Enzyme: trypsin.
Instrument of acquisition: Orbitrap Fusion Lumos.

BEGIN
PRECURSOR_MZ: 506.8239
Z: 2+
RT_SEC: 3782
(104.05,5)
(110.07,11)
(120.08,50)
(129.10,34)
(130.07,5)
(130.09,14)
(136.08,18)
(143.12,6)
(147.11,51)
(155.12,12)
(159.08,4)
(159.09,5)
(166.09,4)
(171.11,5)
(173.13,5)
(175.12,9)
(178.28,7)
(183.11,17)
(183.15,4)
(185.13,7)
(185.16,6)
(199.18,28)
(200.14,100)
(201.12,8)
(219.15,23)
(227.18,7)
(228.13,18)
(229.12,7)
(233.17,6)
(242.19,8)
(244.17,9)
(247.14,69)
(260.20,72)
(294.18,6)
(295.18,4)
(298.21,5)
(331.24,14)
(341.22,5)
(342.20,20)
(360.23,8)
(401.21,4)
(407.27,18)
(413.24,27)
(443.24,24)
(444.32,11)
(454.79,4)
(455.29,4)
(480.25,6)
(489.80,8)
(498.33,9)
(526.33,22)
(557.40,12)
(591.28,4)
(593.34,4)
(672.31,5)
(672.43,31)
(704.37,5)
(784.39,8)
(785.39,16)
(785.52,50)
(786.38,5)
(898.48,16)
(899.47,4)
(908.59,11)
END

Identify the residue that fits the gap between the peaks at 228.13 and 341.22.
Gap: 113.09 | Match: leucine or isoleucine (L/I) | Residue mass: 113.08

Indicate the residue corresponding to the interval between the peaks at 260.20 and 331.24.
Measured gap 71.04 versus residue mass 71.04: a match to alanine (A).

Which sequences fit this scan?
* NLLDILAIK 99%

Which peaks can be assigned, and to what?
200.14  a2
260.20  y2
147.11  y1
785.52  y7
129.10  y1-H2O
672.43  y6
413.24  internal DILA
342.20  internal LLD
228.13  b2
130.09  y1-NH3
331.24  y3
557.40  y5
444.32  y4
242.19  y2-H2O
298.21  internal ILA
341.22  b3

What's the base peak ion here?
The annotation at m/z 200.14 is a2, which stands for the first 2 residues (NL), charge 1+, minus CO.

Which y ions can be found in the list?
y1, y2, y3, y4, y5, y6 and y7.

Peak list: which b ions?
b2 and b3.

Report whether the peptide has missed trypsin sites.
None were missed.